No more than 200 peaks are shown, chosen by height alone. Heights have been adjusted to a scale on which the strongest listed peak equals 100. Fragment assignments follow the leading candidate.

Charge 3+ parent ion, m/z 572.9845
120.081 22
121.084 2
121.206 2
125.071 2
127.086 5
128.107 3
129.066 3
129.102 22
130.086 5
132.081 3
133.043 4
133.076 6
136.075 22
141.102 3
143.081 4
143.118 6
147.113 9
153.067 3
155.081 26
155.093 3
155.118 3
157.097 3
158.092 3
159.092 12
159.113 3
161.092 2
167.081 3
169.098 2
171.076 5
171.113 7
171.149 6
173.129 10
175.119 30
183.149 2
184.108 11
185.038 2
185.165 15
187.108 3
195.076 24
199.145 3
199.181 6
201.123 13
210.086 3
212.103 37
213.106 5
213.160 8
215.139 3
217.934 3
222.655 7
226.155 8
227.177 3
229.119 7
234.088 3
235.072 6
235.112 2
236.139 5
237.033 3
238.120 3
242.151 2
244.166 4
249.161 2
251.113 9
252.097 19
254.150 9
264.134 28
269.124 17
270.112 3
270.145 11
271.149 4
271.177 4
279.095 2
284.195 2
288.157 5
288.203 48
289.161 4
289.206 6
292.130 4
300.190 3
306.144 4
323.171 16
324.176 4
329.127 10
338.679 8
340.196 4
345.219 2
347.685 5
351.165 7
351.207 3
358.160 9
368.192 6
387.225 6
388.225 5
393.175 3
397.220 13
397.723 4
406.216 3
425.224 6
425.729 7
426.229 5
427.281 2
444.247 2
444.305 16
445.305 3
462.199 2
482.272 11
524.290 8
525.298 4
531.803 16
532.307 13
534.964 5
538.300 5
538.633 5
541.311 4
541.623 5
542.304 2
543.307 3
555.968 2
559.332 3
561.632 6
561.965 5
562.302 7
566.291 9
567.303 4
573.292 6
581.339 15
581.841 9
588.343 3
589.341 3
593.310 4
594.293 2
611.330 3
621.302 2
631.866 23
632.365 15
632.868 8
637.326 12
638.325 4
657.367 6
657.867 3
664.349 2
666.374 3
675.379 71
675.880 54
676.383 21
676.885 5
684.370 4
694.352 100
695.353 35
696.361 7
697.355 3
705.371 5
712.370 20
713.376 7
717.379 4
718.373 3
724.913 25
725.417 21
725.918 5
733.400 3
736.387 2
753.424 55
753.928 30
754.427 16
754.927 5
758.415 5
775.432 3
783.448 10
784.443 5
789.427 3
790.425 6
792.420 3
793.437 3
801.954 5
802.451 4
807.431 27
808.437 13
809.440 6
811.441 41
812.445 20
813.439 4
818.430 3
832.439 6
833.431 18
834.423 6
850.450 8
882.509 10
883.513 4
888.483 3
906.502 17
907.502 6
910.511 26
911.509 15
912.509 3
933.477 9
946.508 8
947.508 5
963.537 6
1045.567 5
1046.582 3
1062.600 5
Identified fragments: 175.119 y1, 444.305 y3, 222.655 y3++, 559.332 y4, 793.437 y6, 397.220 y6++, 850.450 y7, 425.729 y7++, 963.537 y8, 482.272 y8++, 1062.600 y9, 531.803 y9++, 581.339 y10++, 631.866 y11++, 675.379 y12++, 724.913 y13++, 753.424 y14++, 801.954 y15++, 212.103 b2, 269.124 b3, 368.192 b4, 158.092 y1-NH3, 427.281 y3-NH3, 542.304 y4-NH3, 705.371 y5-NH3, 832.439 y7-H2O, 833.431 y7-NH3, 946.508 y8-NH3, 1045.567 y9-NH3, 666.374 y12-H2O++, 195.076 b2-NH3, 251.113 b3-H2O, 252.097 b3-NH3, 351.165 b4-NH3, 637.326 b7-H2O, 906.502 b10-H2O, 184.108 a2, 340.196 a4, 567.303 precursor-NH3+++, 127.086 int. PG-CO, 129.066 int. GA, 129.102 int. GV-CO, 143.118 int. LG-CO, 155.081 int. PG, 157.097 int. GV, 159.113 int. VS-CO, 169.098 int. VS-H2O, 171.113 int. LG, 171.149 int. VV-CO, 173.129 int. TV-CO, 185.165 int. VL-CO, 187.108 int. VS, 199.145 int. VV, 201.123 int. TV, 213.160 int. VL, 229.119 int. DL, 242.151 int. LGA, 254.150 int. PGV, 270.145 int. VST-H2O, 279.095 int. YD, 288.157 int. VST, 292.130 int. GAY, 300.190 int. TVV, 387.225 int. VSTV, 136.075 imm(Y), 213.106 b2 isotope, 271.149 int. VST-H2O isotope, 397.723 y6++ isotope, 426.229 y7++ isotope, 445.305 y3 isotope, 532.307 y9++ isotope, 581.841 y10++ isotope, 632.365 y11++ isotope, 632.868 y11++ 2nd isotope, 638.325 b7-H2O isotope, 675.880 y12++ isotope, 676.383 y12++ 2nd isotope, 676.885 y12++ 3rd isotope, 725.417 y13++ isotope, 725.918 y13++ 2nd isotope, 753.928 y14++ isotope, 754.427 y14++ 2nd isotope, 754.927 y14++ 3rd isotope, 802.451 y15++ isotope, 907.502 b10-H2O isotope, 947.508 y8-NH3 isotope
ID: NPGVSTVVLGAYDLRR
Chance of being right: 99%
Modifications: none; Formula: C75H125N23O23; Bonds covered: 13 of 15; Termini: one end was not made by the enzyme; Stretches of unproven order: A11-Y12, L14-R15

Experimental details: Organism(s): Homo sapiens. Recorded for this sample: material: wound fluid; clinical group: fingertip amputation wound; treatment: silicone finger cap. The proteins underwent trypsin digestion. Acquisition was done on Q Exactive HF.